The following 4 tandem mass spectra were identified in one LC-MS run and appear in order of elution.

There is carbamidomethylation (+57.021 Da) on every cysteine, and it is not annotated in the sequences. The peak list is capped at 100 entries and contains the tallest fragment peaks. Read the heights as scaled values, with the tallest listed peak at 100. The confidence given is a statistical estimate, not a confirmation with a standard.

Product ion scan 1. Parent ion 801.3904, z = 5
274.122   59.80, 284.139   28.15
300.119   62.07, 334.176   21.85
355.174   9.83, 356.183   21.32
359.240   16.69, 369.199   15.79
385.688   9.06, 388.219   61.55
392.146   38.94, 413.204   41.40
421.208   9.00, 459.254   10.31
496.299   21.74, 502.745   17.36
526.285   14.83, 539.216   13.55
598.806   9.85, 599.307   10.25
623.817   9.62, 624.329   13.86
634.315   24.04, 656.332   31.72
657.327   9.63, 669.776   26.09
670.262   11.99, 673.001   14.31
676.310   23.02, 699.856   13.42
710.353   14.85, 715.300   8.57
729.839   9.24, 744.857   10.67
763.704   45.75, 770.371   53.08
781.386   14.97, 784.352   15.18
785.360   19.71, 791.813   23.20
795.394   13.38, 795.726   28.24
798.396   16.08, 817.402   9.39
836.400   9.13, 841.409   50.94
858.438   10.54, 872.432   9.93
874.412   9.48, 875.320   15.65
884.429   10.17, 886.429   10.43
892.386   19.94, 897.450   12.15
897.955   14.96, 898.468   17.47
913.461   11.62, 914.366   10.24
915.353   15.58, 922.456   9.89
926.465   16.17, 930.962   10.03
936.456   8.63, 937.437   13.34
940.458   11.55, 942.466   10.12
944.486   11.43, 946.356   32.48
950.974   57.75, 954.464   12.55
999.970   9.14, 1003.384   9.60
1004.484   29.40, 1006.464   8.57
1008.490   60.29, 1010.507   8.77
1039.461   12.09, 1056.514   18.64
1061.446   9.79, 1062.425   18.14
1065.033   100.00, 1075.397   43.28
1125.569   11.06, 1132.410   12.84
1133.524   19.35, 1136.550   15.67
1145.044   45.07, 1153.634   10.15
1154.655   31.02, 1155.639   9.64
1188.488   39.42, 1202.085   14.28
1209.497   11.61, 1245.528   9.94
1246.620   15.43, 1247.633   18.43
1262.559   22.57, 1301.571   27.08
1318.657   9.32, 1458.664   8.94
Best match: PWAKNLNEKDYELLCLDGTRKPVEEYANCHLAR
Reliability: probable
Modified residues: only the fixed ones
Matched intensity: 39%
Ions assigned:
- 284.14: b2
- 355.17: b3
- 359.24: y3
- 385.69: y6²⁺
- 421.21: y7²⁺
- 496.30: y4
- 502.75: y8²⁺
- 598.81: b10²⁺
- 599.31: b10²⁺ 13C
- 634.32: y16³⁺
- 656.33: y5
- 710.35: y18³⁺
- 729.84: y12²⁺
- 744.86: b12²⁺
- 763.70: y19³⁺
- 770.37: y6
- 841.41: y7
- 913.46: y15-H2O²⁺
- 922.46: y15²⁺
- 936.46: y23³⁺
- 942.47: y16-NH3²⁺
- 950.97: y16²⁺
- 999.97: y17-NH3²⁺
- 1004.48: y8
- 1008.49: y17²⁺
- 1056.51: y18-NH3²⁺
- 1065.03: y18²⁺
- 1133.52: y9
- 1145.04: y19²⁺
- 1245.53: y10-NH3
- 1262.56: y10
- 1458.66: y12

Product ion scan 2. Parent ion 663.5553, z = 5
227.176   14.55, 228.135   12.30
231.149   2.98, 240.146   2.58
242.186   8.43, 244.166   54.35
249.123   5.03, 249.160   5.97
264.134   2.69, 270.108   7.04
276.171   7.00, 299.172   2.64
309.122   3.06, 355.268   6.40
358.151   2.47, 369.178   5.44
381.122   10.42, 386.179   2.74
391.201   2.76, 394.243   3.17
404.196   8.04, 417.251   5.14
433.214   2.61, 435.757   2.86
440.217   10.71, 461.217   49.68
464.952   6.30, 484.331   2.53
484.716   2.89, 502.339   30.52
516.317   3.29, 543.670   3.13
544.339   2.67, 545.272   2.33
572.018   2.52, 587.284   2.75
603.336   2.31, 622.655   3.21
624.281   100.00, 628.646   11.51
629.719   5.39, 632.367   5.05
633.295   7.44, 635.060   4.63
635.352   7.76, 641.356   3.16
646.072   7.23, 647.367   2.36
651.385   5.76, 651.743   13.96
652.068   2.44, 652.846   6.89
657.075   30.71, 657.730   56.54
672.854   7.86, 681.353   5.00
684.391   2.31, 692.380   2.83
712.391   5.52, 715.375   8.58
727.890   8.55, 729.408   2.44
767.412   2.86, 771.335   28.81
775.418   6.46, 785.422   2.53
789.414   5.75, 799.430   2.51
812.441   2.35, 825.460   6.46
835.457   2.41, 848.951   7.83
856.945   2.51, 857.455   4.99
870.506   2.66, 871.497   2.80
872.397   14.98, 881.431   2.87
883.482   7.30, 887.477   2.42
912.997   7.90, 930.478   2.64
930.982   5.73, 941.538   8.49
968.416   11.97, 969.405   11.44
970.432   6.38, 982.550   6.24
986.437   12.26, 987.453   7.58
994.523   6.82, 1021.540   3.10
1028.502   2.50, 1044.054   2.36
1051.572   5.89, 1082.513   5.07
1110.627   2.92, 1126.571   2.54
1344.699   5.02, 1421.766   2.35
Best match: IIKFPGDVAPKTDKELAVQYLNTFYGCPK picked at isotope +1
Reliability: probable
Modified residues: only the fixed ones
Matched intensity: 47%
Ions assigned:
- 227.18: b2
- 228.14: int(VQ)
- 242.19: int(IK)
- 244.17: y2
- 249.12: int(TF)
- 270.11: int(PGD)
- 276.17: int(KF)
- 299.17: int(AVQ)
- 355.27: b3
- 369.18: int(PGDV)
- 381.12: int(YGC)
- 386.18: y6²⁺
- 404.20: y3
- 435.76: b8²⁺
- 440.22: int(PGDVA)
- 461.22: y4
- 484.33: b4-H2O
- 484.72: y8-H2O²⁺
- 502.34: b4
- 624.28: y5
- 684.39: b19³⁺
- 870.51: b8
- 872.40: y7
- 941.54: b9
- 969.41: y8-NH3
- 986.44: y8

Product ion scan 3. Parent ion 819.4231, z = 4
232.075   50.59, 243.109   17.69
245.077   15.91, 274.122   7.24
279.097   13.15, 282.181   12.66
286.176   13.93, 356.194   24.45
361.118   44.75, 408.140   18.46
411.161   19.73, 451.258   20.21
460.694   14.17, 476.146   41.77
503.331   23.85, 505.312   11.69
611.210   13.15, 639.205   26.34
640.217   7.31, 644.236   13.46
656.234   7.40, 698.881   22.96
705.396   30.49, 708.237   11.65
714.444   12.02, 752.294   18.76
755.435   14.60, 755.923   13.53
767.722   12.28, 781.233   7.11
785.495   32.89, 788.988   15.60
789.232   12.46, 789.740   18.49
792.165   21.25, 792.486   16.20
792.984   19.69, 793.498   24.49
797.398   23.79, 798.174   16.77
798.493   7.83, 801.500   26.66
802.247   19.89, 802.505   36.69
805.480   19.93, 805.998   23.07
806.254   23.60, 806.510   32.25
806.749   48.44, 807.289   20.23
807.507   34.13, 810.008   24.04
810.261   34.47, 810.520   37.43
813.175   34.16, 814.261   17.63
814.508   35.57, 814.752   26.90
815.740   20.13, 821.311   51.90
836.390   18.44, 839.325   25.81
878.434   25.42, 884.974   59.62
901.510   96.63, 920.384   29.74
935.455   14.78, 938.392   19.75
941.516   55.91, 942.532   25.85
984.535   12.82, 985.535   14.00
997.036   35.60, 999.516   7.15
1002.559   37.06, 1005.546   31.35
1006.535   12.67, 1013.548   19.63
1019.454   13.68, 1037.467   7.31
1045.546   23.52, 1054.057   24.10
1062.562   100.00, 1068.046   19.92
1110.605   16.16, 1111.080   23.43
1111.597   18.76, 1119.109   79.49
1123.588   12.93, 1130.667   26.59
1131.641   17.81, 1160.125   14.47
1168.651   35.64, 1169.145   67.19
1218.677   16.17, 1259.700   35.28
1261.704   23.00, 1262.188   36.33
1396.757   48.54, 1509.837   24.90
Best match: CAEDYLSVVLNQLCVLHEKTPVSDRVTK picked at isotope +1
Reliability: probable
Modified residues: only the fixed ones
Matched intensity: 53%
Ions assigned:
- 232.08: b2
- 243.11: int(NQ)
- 245.08: int(ED)
- 274.12: int(LC)
- 279.10: int(DY)
- 286.18: int(SVV)
- 356.19: int(LNQ)
- 361.12: b3
- 408.14: int(EDY)
- 451.26: y8²⁺
- 476.15: b4
- 503.33: y4
- 611.21: a5
- 639.21: b5
- 698.88: y12²⁺
- 705.40: y6
- 752.29: b6
- 821.31: b7-H2O
- 839.33: b7
- 884.97: y15²⁺
- 901.51: y8
- 920.38: b8-H2O
- 938.39: b8
- 941.52: y16²⁺
- 985.54: y9-NH3
- 997.04: y17-NH3²⁺
- 1002.56: y9
- 1005.55: y17²⁺
- 1019.45: b9-H2O
- 1037.47: b9
- 1054.06: y18-NH3²⁺
- 1062.56: y18²⁺
- 1110.61: y19-NH3²⁺
- 1119.11: y19²⁺
- 1160.13: y20-NH3²⁺
- 1168.65: y20²⁺
- 1169.15: y20²⁺ 13C
- 1259.70: y11
- 1261.70: y22²⁺
- 1396.76: y12
- 1509.84: y13

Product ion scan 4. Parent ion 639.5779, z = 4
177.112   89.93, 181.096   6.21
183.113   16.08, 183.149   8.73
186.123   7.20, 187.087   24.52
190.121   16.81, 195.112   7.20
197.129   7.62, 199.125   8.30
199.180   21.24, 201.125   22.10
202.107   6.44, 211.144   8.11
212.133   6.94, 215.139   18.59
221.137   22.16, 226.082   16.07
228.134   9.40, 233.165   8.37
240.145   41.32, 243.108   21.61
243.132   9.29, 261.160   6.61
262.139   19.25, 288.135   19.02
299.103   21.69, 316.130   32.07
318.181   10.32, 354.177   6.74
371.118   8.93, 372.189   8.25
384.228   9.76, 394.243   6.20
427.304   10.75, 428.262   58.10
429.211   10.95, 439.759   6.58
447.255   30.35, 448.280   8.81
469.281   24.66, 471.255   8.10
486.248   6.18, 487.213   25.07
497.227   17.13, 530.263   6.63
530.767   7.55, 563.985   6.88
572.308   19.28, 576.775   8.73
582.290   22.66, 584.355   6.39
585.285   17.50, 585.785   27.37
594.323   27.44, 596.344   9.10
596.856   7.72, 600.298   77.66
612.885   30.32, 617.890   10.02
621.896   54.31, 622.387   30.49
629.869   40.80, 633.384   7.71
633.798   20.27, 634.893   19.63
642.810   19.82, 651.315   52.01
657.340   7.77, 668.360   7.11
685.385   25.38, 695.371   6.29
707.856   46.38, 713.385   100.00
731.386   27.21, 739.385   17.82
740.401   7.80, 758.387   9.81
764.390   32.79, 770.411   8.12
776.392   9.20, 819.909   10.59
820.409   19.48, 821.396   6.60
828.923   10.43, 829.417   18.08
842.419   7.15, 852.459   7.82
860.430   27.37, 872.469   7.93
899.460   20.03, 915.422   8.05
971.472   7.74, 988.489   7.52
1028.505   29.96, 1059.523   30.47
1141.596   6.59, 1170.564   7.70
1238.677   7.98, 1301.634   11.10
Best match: GGKEDLIWELLNQAQEHFGKDK
Reliability: confident
Modified residues: none
Matched intensity: 51%
Ions assigned:
- 186.12: int(GK)
- 215.14: int(EL-CO)
- 228.13: int(LN)
- 243.11: int(NQ)
- 243.13: int(EL)
- 262.14: y2
- 288.14: int(WE-CO)
- 316.13: int(WE)
- 354.18: b4-H2O
- 372.19: b4
- 429.21: int(IWE)
- 447.26: y4
- 487.21: b5
- 530.26: y9²⁺
- 530.77: y9²⁺ 13C
- 572.31: a6
- 582.29: b6-H2O
- 585.29: y10-H2O²⁺
- 585.79: y10-NH3²⁺
- 594.32: y5
- 600.30: b6
- 642.81: y11-NH3²⁺
- 651.32: y11²⁺
- 685.39: a7
- 695.37: b7-H2O
- 707.86: y12²⁺
- 713.39: b7
- 731.39: y6
- 764.39: y13²⁺
- 819.91: y14-H2O²⁺
- 820.41: y14-NH3²⁺
- 828.92: y14²⁺
- 829.42: y14²⁺ 13C
- 842.42: y7-H2O
- 860.43: y7
- 899.46: b8
- 971.47: y8-NH3
- 988.49: y8
- 1028.51: b9
- 1059.52: y9
- 1141.60: b10
- 1170.56: y10-NH3
- 1301.63: y11

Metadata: This sample is of Homo sapiens origin. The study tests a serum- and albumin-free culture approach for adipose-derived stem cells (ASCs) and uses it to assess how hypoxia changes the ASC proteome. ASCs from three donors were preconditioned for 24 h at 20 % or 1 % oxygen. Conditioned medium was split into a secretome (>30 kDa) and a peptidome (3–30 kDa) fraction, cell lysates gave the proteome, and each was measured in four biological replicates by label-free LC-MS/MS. Conditions of this sample: strain: primary adipose-derived stem cells; medium: StemPro E8 serum- and albumin-free medium; time: 24 h preconditioning; method: nanoUPLC C18 reversed phase, Q Exactive Plus, positive mode, label-free. Fragmentation method: HCD.